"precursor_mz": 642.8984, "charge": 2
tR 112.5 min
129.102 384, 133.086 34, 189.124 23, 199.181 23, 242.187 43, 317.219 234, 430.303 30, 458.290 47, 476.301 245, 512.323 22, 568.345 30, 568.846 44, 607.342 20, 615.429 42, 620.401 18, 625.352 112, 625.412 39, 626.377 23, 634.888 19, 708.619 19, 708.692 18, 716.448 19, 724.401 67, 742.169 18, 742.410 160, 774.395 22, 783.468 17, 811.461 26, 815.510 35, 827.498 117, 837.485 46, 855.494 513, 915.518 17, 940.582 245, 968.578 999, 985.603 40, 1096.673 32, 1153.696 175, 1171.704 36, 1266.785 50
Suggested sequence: REILETLIKGL, probability 99%
Modified residues: none | Calculated monoisotopic mass: 1283.7813 Da | Explained intensity: 67% | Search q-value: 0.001 | From protein: Glutamine--fructose-6-phosphate aminotransferase [isomerizing] 1 (GFPT1, Q06210) | Species: Homo sapiens | Measured neutral mass: 1283.782 Da
Ion assignments:
189.124: y2
242.187: internal IK
317.219: y3
430.303: y4
512.323: b4
568.345: b10-18^2+
724.401: b6-18
742.410: b6
827.498: a7
837.485: b7-18
855.494: b7
940.582: a8
968.578: b8
1096.673: b9
1153.696: b10

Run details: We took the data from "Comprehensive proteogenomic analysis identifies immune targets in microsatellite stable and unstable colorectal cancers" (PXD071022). Sample origin: Homo sapiens. Experimental condition: material: primary tumor tissue (colon); clinical group: colorectal adenocarcinoma; extract: HLA class I peptides (W6/32 immunoprecipitation). The analysis was done without digesting the sample with a protease. Measurements were performed with Orbitrap Ascend as the instrument.